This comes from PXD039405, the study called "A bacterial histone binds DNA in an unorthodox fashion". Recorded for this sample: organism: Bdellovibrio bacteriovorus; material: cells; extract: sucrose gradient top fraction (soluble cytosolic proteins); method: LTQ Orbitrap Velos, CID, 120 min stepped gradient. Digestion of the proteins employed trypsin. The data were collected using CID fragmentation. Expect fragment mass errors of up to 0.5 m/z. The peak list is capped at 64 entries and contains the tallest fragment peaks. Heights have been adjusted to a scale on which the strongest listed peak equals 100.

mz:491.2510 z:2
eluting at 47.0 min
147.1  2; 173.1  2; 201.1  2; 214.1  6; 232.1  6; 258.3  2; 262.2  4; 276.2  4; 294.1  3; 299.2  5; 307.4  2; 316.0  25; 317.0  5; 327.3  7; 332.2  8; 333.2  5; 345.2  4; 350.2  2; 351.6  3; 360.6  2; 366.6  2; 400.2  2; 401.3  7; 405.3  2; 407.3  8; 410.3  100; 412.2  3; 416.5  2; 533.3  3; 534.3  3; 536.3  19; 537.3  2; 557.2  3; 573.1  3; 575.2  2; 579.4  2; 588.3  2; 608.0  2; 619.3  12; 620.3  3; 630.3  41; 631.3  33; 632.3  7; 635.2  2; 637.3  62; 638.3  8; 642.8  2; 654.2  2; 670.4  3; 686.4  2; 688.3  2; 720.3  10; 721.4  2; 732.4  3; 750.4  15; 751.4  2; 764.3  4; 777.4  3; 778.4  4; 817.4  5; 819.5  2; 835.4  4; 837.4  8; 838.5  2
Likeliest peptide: SGSLTEIM(ox)K
Certainty: firm, 99%
Other contenders: n/a
Modified residues: oxidation on M8; Calculated monoisotopic mass: 980.4848 Da; Precursor mass error: +2.6 ppm; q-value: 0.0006; Precursor neutral mass: 980.487 Da; Order taken from the database: S1-G2
What each peak is:
410.3: y7-H2O++
637.3: y5
536.3: y4
750.4: y6
619.3: y5-H2O
837.4: y7
407.3: y3
638.3: y5 isotope
327.3: b4-H2O
232.1: b3
214.1: b3-H2O
817.4: b8-H2O
835.4: b8
276.2: y2-H2O
345.2: b4
294.1: y2
557.2: b6-H2O
670.4: b7-H2O
732.4: y6-H2O
575.2: b6
838.5: y7 isotope
751.4: y6 isotope
537.3: y4 isotope
688.3: b7